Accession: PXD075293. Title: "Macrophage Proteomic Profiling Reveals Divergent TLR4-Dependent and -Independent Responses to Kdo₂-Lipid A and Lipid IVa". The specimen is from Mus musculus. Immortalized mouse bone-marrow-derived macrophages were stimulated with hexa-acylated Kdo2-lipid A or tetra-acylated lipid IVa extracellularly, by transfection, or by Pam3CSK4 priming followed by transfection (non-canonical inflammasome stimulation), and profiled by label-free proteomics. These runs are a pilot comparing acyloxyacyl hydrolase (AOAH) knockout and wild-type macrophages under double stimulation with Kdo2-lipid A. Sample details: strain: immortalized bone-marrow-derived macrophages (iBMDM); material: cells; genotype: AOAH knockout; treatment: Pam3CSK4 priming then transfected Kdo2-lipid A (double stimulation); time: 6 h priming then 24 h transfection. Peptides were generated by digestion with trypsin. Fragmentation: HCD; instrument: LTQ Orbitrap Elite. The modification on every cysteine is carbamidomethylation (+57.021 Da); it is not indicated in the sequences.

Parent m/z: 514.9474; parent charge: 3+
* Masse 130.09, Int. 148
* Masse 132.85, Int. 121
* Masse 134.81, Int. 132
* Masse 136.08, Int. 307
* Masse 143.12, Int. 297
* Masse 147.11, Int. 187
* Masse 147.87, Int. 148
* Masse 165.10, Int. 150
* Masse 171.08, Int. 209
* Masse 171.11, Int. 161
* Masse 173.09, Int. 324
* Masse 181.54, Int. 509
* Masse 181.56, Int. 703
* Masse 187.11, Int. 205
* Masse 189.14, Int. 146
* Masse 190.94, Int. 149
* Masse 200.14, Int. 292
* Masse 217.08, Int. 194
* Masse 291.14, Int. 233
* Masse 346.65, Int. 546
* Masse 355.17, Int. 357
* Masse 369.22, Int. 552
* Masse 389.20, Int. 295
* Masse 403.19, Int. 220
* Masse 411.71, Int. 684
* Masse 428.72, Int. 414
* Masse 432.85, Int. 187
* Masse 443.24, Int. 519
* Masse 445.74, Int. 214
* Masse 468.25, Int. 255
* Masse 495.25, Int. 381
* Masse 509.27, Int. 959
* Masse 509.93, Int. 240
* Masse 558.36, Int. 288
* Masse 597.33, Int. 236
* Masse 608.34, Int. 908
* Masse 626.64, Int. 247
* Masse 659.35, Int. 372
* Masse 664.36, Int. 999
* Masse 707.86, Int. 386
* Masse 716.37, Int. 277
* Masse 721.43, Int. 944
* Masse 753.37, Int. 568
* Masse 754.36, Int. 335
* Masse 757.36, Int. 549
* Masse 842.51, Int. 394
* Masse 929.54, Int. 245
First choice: KAEHDQLLLNYAK
ID confidence: 0.99
Explained intensity: 40%; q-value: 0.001; Species: Mus musculus; Specificity: one end was not made by the enzyme
Annotated peaks:
| m/z | ion |
|---|---|
| 147.11 | y1 |
| 495.25 | y4 |
| 608.34 | y5 |
| 721.43 | y6 |
| 707.86 | y12 2+ |
| 200.14 | b2 |
| 291.14 | b5 2+ |
| 355.17 | b6 2+ |
| 411.71 | b7 2+ |
| 468.25 | b8 2+ |
| 130.09 | y1-NH3 |
| 346.65 | b6-NH3 2+ |
| 403.19 | b7-NH3 2+ |
| 509.27 | precursor-NH3 3+ |
| 136.08 | immonium Y |